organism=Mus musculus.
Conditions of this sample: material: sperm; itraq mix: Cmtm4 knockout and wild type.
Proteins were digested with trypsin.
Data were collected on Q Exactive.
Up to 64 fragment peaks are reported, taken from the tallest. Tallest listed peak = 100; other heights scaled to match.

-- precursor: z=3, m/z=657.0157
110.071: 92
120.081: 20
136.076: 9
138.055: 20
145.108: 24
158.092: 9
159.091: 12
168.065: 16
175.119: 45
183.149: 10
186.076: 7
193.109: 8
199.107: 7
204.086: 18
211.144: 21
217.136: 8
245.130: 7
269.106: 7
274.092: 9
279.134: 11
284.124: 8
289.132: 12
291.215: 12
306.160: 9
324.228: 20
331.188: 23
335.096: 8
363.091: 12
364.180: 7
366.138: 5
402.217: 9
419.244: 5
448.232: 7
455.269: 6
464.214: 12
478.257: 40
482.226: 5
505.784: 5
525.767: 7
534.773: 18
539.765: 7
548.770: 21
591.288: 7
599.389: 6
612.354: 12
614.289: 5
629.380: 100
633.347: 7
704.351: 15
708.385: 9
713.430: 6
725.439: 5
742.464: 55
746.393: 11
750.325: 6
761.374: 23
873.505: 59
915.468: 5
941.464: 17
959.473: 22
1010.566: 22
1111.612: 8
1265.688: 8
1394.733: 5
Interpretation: [iTRAQ4plex]-WFPEGPTHMLPLLMR [0.99]
PTMs: an iTRAQ 4-plex tag on the N-terminus; Chemical formula: C90[13C]3H141N22[15N]O20S2; Calculated monoisotopic mass: 1968.0236 Da; Mass error: +0.9 ppm; Explained intensity: 77%; Source protein: Proteasome activator complex subunit 4 (Psme4, Q5SSW2); Position in protein: 473-487; Order not shown by the fragments: P11-L12
Fragment ions:
110.071: 92 (immonium H)
120.081: 20 (immonium F)
136.076: 9 (unassigned)
138.055: 20 (unassigned)
145.108: 24 (intact tag)
158.092: 9 (y1-NH3)
159.091: 12 (immonium W)
168.065: 16 (unassigned)
175.119: 45 (y1)
183.149: 10 (int LP-CO)
186.076: 7 (unassigned)
193.109: 8 (unassigned)
199.107: 7 (int PT)
204.086: 18 (unassigned)
211.144: 21 (int LP)
217.136: 8 (unassigned)
245.130: 7 (int FP)
269.106: 7 (int HM)
274.092: 9 (unassigned)
279.134: 11 (unassigned)
284.124: 8 (int PEG)
289.132: 12 (y2-NH3)
291.215: 12 (unassigned)
306.160: 9 (y2)
324.228: 20 (int LPL)
331.188: 23 (b1)
335.096: 8 (unassigned)
363.091: 12 (unassigned)
364.180: 7 (unassigned)
366.138: 5 (unassigned)
402.217: 9 (y3-NH3)
419.244: 5 (y3)
448.232: 7 (unassigned)
455.269: 6 (int MLPL)
464.214: 12 (unassigned)
478.257: 40 (b2)
482.226: 5 (int PEGPT)
505.784: 5 (y8^2+)
525.767: 7 (unassigned)
534.773: 18 (unassigned)
539.765: 7 (b8-H2O^2+)
548.770: 21 (b8^2+)
591.288: 7 (unassigned)
599.389: 6 (unassigned)
612.354: 12 (y5-NH3)
614.289: 5 (b9^2+)
629.380: 100 (y5)
633.347: 7 (y11^2+)
704.351: 15 (b4)
708.385: 9 (unassigned)
713.430: 6 (unassigned)
725.439: 5 (y6-NH3)
742.464: 55 (y6)
746.393: 11 (y13^2+)
750.325: 6 (unassigned)
761.374: 23 (b5)
873.505: 59 (y7)
915.468: 5 (unassigned)
941.464: 17 (b7-H2O)
959.473: 22 (b7)
1010.566: 22 (y8)
1111.612: 8 (y9)
1265.688: 8 (y11)
1394.733: 5 (y12)